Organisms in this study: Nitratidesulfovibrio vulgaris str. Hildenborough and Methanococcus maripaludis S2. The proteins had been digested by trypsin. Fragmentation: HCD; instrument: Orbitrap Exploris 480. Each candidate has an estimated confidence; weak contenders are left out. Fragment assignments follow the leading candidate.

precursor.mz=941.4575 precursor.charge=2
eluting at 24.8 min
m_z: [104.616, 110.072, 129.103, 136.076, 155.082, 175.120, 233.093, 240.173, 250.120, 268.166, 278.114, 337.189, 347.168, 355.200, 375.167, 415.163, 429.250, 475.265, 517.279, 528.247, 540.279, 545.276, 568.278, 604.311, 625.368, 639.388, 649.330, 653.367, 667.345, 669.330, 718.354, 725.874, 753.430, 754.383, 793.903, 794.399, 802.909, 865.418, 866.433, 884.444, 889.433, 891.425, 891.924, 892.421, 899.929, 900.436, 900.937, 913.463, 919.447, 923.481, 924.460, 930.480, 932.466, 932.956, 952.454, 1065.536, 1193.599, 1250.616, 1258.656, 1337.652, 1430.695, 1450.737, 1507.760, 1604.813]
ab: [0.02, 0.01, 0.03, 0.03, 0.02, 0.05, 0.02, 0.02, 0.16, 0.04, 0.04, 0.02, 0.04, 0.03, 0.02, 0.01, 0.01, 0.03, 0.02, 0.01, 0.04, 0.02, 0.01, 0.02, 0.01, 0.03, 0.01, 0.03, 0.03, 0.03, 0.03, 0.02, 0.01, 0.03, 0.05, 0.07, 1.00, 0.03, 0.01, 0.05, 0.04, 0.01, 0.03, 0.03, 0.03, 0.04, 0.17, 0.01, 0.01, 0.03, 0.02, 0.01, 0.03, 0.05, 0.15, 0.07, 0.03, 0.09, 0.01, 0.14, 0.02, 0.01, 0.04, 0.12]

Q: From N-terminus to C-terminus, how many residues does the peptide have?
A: 17 residues.

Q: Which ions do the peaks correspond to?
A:
175.120: y1
347.168: y3
475.265: y4
604.311: y5
718.354: y6
865.418: y7
952.454: y8
1065.536: y9
1193.599: y10
1250.616: y11
1337.652: y12
669.330: y12²⁺
1450.737: y13
725.874: y13²⁺
1507.760: y14
754.383: y14²⁺
1604.813: y15
802.909: y15²⁺
884.444: y16²⁺
278.114: b2
375.167: b3
545.276: b5
930.480: b9
793.903: y15-H2O²⁺
794.399: y15-NH3²⁺
415.163: b4-NH3
528.247: b5-NH3
250.120: a2
517.279: a5
932.466: parent-H2O²⁺
932.956: parent-NH3²⁺
155.082: internal PG
268.166: internal PGL
355.200: internal PGLS
540.279: internal PGLSGQ
136.076: imm Y

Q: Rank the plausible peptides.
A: NYPGLSGQISFNEKGDR
Est. probability: 0.90